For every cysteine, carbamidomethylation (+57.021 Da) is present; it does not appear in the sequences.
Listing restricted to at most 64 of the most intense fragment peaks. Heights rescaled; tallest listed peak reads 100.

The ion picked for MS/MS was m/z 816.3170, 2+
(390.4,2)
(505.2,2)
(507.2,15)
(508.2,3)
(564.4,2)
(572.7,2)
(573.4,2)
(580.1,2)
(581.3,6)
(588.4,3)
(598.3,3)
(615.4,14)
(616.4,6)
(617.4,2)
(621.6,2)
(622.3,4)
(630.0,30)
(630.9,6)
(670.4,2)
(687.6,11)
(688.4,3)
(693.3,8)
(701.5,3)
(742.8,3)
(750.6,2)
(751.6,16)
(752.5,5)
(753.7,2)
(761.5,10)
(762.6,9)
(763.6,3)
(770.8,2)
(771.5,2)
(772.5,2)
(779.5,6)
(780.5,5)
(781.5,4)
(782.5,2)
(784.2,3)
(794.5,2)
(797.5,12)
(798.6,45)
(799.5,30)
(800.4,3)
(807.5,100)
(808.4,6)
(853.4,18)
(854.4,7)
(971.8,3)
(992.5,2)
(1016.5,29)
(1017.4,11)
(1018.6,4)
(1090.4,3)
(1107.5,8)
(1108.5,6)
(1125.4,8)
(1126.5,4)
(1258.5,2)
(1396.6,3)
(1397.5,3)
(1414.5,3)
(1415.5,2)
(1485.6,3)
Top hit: EEDNKYCADCEAK
Probability: 0.99
Modifications: only the fixed ones
Theoretical neutral mass: 1630.6239 Da
Share of listed intensity explained: 55%
From protein: Stromal membrane-associated protein 1 (Smap1, Q91VZ6)
Precursor neutral mass: 1630.619 Da
Fragment matches: 507.2 [y4]; 622.3 [y5]; 693.3 [y6]; 853.4 [y7]; 1016.5 [y8]; 1258.5 [y10]; 630.0 [y10 2+]; 687.6 [y11 2+]; 779.5 [b6]; 1125.4 [b9]; 1414.5 [b11]; 598.3 [b5-H2O]; 761.5 [b6-H2O]; 992.5 [b8-H2O]; 1107.5 [b9-H2O]; 1396.6 [b11-H2O]; 1397.5 [b11-NH3]; 588.4 [a5]; 807.5 [prec-H2O 2+]; 508.2 [y4 iso1]; 854.4 [y7 iso1]; 1017.4 [y8 iso1]; 1415.5 [b11 iso1]

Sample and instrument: Derived from Mus musculus. Experimental condition: run type: fraction series; material: brain; extract: whole proteome, in-gel tryptic digest; fraction: 7. Peptides were generated by digestion with trypsin. Instrument = LTQ Orbitrap; fragmentation = CID. The fragment scans are low resolution (about ±0.5 m/z).